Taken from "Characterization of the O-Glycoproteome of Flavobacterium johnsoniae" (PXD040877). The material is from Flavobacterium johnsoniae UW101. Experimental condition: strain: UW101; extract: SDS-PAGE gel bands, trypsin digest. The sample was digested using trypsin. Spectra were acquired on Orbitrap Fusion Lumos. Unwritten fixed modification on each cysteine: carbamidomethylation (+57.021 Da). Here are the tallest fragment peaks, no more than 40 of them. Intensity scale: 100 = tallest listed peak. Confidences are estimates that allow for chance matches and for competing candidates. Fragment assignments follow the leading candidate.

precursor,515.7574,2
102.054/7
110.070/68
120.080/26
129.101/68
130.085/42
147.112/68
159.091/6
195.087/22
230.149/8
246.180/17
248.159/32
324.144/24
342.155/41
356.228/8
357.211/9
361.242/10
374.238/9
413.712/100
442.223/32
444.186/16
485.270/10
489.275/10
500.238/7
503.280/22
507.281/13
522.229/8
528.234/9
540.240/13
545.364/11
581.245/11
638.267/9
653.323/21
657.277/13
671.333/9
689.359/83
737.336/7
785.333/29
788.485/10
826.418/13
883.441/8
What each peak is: 102.054 is imm. E, 110.070 is imm. H, 120.080 is imm. F, 129.101 is y1-H2O, 130.085 is y1-NH3, 147.112 is y1, 159.091 is imm. W, 195.087 is int GH, 246.180 is y2, 324.144 is b3-H2O, 342.155 is b3, 356.228 is y3-H2O, 357.211 is y3-NH3, 374.238 is y3, 413.712 is y6++, 442.223 is y7++, 444.186 is int WEQ, 485.270 is y4-H2O, 500.238 is a4, 503.280 is y4, 528.234 is b4, 581.245 is int HWEQ, 657.277 is b5, 689.359 is y5, 785.333 is b6, 826.418 is y6, 883.441 is y7
Possible peptides:
1) FGHWEQVK (prob. 0.99)
Formula: C49H67N13O12
Calculated monoisotopic mass: 1029.5032 Da
Precursor error: -2.9 ppm
Cleavages seen: 7 of 7
Taxon: Flavobacterium johnsoniae
Observed mass: 1029.500 Da